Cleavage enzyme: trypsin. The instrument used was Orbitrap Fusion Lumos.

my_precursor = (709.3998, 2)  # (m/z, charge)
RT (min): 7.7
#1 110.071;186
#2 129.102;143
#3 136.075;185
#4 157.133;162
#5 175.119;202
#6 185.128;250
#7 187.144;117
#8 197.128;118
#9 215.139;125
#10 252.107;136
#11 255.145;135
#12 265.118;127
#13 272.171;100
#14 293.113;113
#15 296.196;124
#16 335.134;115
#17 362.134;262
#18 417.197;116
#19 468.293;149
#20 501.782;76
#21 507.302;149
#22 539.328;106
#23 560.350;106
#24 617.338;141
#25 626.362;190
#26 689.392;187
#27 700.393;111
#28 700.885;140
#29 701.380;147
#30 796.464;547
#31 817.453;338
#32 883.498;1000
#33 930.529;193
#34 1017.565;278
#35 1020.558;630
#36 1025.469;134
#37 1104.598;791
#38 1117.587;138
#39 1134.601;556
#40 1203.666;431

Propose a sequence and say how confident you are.
#1 ALVNHSGLSAPVPR: almost certain, 99%

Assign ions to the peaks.
883.50  y9
1020.56  y10
1134.60  y11
796.46  y8
185.13  b2
175.12  y1
626.36  y6
110.07  Imm-H
157.13  a2
468.29  y4
701.38  precursor-NH3++ isotope
617.34  y12++
700.89  precursor-NH3++
252.11  int NH
255.15  y2-NH3
197.13  int PV
700.39  precursor-H2O++
539.33  y5
272.17  y2
501.78  y10-H2O++

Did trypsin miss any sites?
The peptide contains none.

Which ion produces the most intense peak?
At m/z 883.498: y9, corresponding to the last 9 residues (SGLSAPVPR), charge 1+.

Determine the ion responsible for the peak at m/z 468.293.
That's y4 at m/z 468.293, in other words the last 4 residues (PVPR), charge 1+.